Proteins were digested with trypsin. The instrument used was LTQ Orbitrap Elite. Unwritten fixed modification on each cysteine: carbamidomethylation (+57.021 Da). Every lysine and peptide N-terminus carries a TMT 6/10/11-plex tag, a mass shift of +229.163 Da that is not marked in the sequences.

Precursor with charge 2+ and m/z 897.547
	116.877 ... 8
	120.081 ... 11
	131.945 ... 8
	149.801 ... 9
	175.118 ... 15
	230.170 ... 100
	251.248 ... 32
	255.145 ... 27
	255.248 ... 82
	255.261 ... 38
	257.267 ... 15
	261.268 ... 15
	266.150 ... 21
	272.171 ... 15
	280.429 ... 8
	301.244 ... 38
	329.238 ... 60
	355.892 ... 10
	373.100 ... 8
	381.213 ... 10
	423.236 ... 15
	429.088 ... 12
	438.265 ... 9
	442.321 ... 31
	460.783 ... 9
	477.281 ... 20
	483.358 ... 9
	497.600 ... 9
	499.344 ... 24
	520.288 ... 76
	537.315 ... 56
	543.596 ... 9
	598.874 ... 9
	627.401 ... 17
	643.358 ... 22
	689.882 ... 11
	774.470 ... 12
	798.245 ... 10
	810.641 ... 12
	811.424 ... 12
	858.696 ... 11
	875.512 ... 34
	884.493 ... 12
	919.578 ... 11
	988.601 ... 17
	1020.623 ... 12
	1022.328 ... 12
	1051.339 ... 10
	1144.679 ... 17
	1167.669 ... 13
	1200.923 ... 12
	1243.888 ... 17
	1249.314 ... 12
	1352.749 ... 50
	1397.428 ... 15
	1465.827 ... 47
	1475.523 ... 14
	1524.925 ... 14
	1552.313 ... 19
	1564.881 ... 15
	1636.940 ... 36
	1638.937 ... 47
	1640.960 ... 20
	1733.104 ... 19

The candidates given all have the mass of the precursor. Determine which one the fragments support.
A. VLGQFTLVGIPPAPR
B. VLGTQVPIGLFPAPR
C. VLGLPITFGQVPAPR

A, namely VLGQFTLVGIPPAPR. Number of matched b and y ions: 16 for A, 7 for B and 7 for C.

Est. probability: 99%
Annotation: 230.170 (cleaved tag), 520.288 (y5-NH3), 329.238 (b1), 537.315 (y5), 1352.749 (y13), 1465.827 (y14), 301.244 (a1), 875.512 (b6), 442.321 (b2), 255.145 (y2-NH3), 499.344 (b3), 266.150 (internal-PPA), 988.601 (b7), 1144.679 (b9), 627.401 (b4), 423.236 (y4-NH3), 175.118 (y1), 272.171 (y2), 1167.669 (y11), 774.470 (b5), 1020.623 (y10), 919.578 (y9), 120.081 (Imm-F)